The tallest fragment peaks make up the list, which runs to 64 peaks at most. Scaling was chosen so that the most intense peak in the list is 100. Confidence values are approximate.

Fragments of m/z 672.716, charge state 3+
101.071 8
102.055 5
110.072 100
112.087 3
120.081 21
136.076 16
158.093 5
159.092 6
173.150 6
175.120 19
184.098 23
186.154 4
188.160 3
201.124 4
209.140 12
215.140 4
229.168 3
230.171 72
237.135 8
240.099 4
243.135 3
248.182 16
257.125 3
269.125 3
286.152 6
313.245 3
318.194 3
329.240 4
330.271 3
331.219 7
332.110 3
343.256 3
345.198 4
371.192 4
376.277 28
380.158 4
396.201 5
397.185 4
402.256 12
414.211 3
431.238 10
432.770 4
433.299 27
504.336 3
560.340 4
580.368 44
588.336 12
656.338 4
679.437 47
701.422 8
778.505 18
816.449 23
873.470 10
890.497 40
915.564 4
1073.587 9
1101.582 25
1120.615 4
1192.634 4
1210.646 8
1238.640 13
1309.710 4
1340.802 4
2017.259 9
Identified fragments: immonium H = 110.072, immonium F = 120.081, immonium W = 159.092, int HV-CO = 209.140, intact tag = 230.171, int HV = 237.135, b1 = 331.219, y1 = 376.277, b2 = 402.256, y2 = 433.299, a3 = 560.340, y3 = 580.368, b3 = 588.336, y4 = 679.437, b4 = 701.422, y5 = 778.505, b5 = 816.449, b6 = 873.470, y6 = 915.564, a7 = 1073.587, b7 = 1101.582, a8 = 1210.646, b8 = 1238.640
Peptide: [TMT6plex]-TAWLDGK[Succinyl]HVVFGK[TMT6plex]
Match probability: 90%
Modified residues: a TMT 6/10/11-plex tag on the N-terminus, succinylation on K7 and a TMT 6/10/11-plex tag on K13
Formula: C89[13C]8H148N20[15N]2O24
Calculated mass: 2015.1246 Da
Bond coverage: 12 of 12
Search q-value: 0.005
Protein match: Peptidyl-prolyl cis-trans isomerase B (PPIB, P23284)
Protein's organism: Homo sapiens
Residues whose order the peaks leave open: none

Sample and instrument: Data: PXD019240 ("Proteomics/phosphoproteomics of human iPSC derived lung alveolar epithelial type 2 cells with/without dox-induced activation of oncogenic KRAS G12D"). This one is from Homo sapiens. Conditions of this sample: strain: iPSC line with NKX2-1 GFP and SFTPC tdTomato reporters; material: iPSC-derived alveolar epithelial type 2 cells; genotype: doxycycline-inducible KRAS G12D in AAVS1; extract: whole proteome; tmt mix: doxycycline vs vehicle. For digestion, trypsin was used. Data were collected on Q Exactive HF-X. Multiply charged fragments may be listed at their singly charged m/z, since the data were charge-deconvoluted.